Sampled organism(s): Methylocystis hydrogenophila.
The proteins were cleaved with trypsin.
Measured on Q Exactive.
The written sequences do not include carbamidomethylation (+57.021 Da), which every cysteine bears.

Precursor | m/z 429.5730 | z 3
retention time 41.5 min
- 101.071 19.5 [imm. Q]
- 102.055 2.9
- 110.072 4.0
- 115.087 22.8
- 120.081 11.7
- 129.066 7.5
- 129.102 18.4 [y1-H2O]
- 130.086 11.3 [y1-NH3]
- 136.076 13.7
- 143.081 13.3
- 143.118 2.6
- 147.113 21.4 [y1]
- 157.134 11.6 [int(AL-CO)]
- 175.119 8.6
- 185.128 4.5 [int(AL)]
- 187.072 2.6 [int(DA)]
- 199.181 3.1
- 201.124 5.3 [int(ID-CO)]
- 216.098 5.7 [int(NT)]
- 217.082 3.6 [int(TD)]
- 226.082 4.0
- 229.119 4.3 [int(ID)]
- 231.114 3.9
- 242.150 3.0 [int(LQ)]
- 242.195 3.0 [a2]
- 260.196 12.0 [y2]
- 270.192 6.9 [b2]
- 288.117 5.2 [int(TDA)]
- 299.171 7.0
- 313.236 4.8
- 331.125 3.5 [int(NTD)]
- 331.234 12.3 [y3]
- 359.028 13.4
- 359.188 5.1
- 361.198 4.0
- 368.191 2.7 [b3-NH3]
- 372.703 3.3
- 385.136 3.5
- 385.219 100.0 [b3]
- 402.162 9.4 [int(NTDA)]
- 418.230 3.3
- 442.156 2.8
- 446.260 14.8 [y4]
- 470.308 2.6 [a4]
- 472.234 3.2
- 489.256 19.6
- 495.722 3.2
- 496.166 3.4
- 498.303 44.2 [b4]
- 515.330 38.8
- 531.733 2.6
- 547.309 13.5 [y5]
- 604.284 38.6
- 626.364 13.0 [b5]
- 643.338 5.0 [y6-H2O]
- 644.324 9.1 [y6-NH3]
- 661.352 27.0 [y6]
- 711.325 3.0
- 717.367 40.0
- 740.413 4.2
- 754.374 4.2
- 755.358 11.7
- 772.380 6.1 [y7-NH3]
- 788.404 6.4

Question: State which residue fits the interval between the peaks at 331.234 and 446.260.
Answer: The spacing comes out at 115.026. That corresponds to aspartate (D), residue mass 115.027.

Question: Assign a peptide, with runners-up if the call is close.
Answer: RIDLQNTDALK
ID confidence: 0.99

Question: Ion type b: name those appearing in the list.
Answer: b2, b3, b4 and b5.

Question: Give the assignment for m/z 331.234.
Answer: You are looking at y3 at m/z 331.234, which corresponds to the last 3 residues (ALK), charge 1+.

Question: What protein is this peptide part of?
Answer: Flavoprotein (EHO51_11415, A0A3G8M7X4, Methylocystis rosea), residues 146 to 156.